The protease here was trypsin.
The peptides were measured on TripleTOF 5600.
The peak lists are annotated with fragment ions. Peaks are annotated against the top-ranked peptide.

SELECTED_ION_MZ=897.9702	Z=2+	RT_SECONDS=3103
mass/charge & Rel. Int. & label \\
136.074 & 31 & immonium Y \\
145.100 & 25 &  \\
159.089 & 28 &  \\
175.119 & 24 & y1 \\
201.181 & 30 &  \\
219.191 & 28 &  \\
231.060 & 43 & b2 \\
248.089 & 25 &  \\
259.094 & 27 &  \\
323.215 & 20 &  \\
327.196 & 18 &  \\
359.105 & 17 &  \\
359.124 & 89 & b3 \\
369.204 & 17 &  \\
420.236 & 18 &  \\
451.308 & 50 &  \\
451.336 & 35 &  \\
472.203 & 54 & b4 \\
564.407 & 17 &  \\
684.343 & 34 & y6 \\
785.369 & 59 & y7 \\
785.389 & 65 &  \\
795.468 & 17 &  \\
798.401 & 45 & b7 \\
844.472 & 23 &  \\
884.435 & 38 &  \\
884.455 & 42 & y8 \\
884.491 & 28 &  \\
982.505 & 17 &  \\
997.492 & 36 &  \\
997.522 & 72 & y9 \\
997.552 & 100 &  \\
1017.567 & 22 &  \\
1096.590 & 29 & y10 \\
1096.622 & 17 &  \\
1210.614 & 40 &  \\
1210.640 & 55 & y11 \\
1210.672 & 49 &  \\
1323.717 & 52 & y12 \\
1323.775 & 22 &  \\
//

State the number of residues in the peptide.
It has 16 residues.

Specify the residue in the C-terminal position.
Arginine, written R.

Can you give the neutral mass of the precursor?
1793.926 Da, the result of (m/z minus 1.00728) times 2.

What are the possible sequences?
DDQILNVLVTYTASSR, 99%

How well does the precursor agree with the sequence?
Since the calculated m/z is 897.9652, the error works out to +5.5 ppm.

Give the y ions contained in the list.
y1, y6, y7, y8, y9, y10, y11 and y12.

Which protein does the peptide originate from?
Legume lectin domain-containing protein (Ahy_A09g041451, A0A445BCT0), residues 188 to 203 (other genes whose proteins hold it: 1).

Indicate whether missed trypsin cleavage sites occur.
None.